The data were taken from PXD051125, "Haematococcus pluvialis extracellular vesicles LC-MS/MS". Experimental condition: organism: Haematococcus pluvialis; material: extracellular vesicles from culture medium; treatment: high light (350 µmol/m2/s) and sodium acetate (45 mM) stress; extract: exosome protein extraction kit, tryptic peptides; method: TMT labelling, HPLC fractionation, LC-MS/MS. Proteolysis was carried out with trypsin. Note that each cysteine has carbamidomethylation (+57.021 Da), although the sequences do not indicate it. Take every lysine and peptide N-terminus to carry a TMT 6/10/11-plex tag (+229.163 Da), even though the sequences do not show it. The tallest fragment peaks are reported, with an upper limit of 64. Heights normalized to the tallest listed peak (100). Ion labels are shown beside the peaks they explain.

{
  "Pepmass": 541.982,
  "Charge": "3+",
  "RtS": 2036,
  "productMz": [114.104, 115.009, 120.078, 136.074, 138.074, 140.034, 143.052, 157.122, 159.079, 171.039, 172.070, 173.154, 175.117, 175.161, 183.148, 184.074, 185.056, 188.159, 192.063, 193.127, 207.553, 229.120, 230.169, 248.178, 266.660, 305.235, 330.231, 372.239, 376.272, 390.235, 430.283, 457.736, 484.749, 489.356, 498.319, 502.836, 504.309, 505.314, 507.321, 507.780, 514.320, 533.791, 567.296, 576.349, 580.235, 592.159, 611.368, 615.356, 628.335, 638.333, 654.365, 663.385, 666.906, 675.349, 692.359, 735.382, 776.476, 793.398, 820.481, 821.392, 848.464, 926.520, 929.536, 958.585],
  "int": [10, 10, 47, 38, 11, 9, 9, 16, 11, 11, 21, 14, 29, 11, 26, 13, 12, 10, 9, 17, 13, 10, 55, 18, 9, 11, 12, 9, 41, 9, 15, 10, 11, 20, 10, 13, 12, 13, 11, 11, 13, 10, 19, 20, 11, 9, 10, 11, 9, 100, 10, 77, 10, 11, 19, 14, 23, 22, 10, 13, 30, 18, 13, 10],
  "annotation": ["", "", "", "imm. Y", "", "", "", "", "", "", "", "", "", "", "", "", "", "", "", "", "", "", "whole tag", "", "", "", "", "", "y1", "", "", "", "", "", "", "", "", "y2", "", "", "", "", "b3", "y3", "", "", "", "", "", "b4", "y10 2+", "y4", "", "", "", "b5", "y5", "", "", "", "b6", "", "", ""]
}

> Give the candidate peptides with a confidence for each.
* SSYAPIISAEK: secure

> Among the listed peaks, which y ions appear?
y1, y2, y3, y4, y5 and y10.

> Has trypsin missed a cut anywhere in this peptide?
Zero.

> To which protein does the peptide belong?
Tubulin alpha chain (HaLaN_12318, A0A699Z9R9, Haematococcus lacustris), residues 270 to 280 (other genes whose proteins hold it: 5).

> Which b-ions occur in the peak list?
b3, b4, b5 and b6.